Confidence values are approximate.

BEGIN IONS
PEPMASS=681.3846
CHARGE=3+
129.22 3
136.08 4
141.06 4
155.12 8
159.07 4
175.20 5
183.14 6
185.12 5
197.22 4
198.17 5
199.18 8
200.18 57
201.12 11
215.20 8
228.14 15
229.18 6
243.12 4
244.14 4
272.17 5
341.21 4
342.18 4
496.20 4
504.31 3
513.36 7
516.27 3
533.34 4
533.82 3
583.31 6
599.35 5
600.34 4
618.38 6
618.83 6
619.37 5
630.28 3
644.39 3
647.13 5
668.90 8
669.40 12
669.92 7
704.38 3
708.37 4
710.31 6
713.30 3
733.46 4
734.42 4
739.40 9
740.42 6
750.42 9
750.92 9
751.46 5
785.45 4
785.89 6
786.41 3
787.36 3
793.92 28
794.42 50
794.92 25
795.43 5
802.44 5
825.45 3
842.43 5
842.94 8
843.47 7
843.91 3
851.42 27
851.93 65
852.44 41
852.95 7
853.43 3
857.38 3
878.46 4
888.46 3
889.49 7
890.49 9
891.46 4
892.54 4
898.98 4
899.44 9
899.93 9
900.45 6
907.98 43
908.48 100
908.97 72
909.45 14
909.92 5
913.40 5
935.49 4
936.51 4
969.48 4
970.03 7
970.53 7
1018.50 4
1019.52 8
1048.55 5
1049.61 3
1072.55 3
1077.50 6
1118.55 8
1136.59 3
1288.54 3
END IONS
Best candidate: NILDSYTAVIGRPELKPR
Match probability: 99%
Calculated mass: 2041.1320 Da; Error: -0.0 ppm; Share of listed intensity explained: 36%; Cleavages seen: 11 of 17; Taxon: Trichodesmium erythraeum
Fragment assignments: 908.48 y16^2+, 851.93 y15^2+, 200.18 a2, 794.42 y14^2+, 228.14 b2, 669.40 y12^2+, 750.92 y13^2+, 899.44 y16-H2O^2+ or y16-NH3^2+, 739.40 y6, 513.36 y4, 175.20 y1, 272.17 y2, 878.46 b8, 341.21 b3, 136.08 immonium Y, 533.34 y9^2+

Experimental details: Source species: Trichodesmium erythraeum IMS101. Conditions of this sample: strain: IMS101. Enzyme used for proteolysis: trypsin. The instrument was Orbitrap Fusion. Fragment tolerance: 0.5 m/z.